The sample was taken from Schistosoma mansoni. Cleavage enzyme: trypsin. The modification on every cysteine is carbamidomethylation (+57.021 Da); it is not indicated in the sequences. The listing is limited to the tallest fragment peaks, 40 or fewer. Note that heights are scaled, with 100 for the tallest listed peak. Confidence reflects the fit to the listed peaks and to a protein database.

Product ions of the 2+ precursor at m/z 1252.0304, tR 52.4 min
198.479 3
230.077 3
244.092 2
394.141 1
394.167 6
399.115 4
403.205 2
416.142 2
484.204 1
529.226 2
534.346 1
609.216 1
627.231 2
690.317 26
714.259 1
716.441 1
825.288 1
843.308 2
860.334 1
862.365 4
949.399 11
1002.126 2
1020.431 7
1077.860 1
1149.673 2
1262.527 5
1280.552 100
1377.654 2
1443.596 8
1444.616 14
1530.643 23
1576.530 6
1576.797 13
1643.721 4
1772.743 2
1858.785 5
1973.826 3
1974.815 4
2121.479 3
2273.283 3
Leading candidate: DNEGIDSEISYPYASGDGTENNR
Estimated confidence: medium
Precursor neutral mass: 2502.046 Da
Fragment annotation:
198.479 3 unassigned
230.077 3 b2
244.092 2 int NE
394.141 1 unassigned
394.167 6 unassigned
399.115 4 b4-NH3
403.205 2 y3
416.142 2 b4
484.204 1 unassigned
529.226 2 b5
534.346 1 unassigned
609.216 1 unassigned
627.231 2 b6-NH3
690.317 26 y6
714.259 1 b7-NH3
716.441 1 unassigned
825.288 1 unassigned
843.308 2 b8-NH3
860.334 1 b8
862.365 4 y8
949.399 11 y9
1002.126 2 unassigned
1020.431 7 y10
1077.860 1 unassigned
1149.673 2 unassigned
1262.527 5 y12-H2O
1280.552 100 y12
1377.654 2 unassigned
1443.596 8 y13
1444.616 14 unassigned
1530.643 23 y14
1576.530 6 unassigned
1576.797 13 unassigned
1643.721 4 y15
1772.743 2 unassigned
1858.785 5 unassigned
1973.826 3 unassigned
1974.815 4 y18
2121.479 3 unassigned
2273.283 3 unassigned